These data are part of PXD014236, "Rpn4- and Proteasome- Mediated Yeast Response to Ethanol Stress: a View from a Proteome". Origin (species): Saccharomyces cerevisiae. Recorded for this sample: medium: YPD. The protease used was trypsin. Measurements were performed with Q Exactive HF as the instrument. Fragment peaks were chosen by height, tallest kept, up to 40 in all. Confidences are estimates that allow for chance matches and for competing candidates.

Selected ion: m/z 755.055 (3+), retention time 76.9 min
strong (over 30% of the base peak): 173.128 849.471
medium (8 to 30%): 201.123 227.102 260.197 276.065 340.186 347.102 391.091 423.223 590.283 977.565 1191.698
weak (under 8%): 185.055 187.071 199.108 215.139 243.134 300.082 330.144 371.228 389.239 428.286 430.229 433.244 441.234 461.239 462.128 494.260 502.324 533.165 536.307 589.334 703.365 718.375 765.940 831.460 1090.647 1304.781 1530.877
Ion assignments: 173.128 a2+, 849.471 y7+, 201.123 b2+, 227.102 int PE, 276.065 int DC[Carbamidomethyl], 977.565 y8+, 340.186 int PEL, 347.102 int ADC[Carbamidomethyl], 260.197 y2+, 391.091 int DC[Carbamidomethyl]D, 590.283 int PSYIE, 1191.698 y10+, 441.234 int PELT, 831.460 y7-H2O+, 371.228 y3-H2O+, 199.108 int PE-CO, 462.128 int ADC[Carbamidomethyl]D, 1530.877 y13+, 187.071 int AD, 461.239 int PSYI, 389.239 y3+, 765.940 y13++, 1090.647 y9+, 215.139 int LT, 243.134 int EL, 1304.781 y11+, 703.365 int PSYIEL, 502.324 y4+
Best match: SIADC[Carbamidomethyl]DAPELTIKPSYIELK
ID confidence: confident
Molecular formula: C100H163N23O34S | Calculated monoisotopic mass: 2262.1454 Da | Cleavages seen: 10 of 19 | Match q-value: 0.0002 | From protein: Co-chaperone protein SBA1 (SBA1, P28707) | Location: 31-50 | Measured neutral mass: 2262.143 Da | Specificity: one end was not made by the enzyme | Residues the ladder does not order: S1-I2, A3-A7, P8-E9, P14-Y16, L19-K20